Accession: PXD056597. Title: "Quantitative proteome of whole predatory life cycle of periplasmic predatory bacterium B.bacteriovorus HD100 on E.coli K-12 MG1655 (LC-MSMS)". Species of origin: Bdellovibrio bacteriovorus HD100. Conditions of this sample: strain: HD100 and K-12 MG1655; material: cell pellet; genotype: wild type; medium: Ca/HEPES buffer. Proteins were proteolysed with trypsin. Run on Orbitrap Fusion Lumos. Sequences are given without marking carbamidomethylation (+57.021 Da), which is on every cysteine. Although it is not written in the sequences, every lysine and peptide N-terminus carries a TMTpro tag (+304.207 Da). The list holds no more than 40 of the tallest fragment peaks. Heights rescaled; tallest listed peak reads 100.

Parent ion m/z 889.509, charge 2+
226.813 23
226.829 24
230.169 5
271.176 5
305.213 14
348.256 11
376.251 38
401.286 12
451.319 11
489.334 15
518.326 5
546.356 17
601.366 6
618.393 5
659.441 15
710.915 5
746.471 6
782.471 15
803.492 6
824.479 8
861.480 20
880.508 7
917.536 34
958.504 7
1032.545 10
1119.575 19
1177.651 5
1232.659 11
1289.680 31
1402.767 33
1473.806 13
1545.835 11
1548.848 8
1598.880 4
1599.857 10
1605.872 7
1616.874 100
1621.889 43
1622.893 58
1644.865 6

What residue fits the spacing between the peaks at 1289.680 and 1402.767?
Delta = 113.087; match: leucine or isoleucine (L/I) (residue mass 113.084).

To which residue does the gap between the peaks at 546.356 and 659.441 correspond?
That is a gap of 113.085, so it matches leucine or isoleucine (L/I) (residue mass 113.084).

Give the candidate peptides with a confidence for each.
ALGLSGNPYAELLR, very high, 99%

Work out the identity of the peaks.
271.176 y2-NH3, 305.213 tag ion, 348.256 a1, 376.251 b1, 401.286 y3, 489.334 b2, 546.356 b3, 601.366 y5, 659.441 b4, 746.471 b5, 803.492 b6, 861.480 y7, 880.508 precursor-H2O²⁺, 917.536 b7, 958.504 y8-NH3, 1032.545 y9, 1119.575 y10, 1177.651 b9, 1232.659 y11, 1289.680 y12, 1402.767 y13

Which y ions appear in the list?
y3, y5, y7, y9, y10, y11, y12 and y13.

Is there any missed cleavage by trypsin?
None were missed.

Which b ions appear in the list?
b1, b2, b3, b4, b5, b6, b7 and b9.

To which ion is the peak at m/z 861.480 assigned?
The ion y7 gives the peak at m/z 861.480; it corresponds to the last 7 residues (PYAELLR), charge 1+.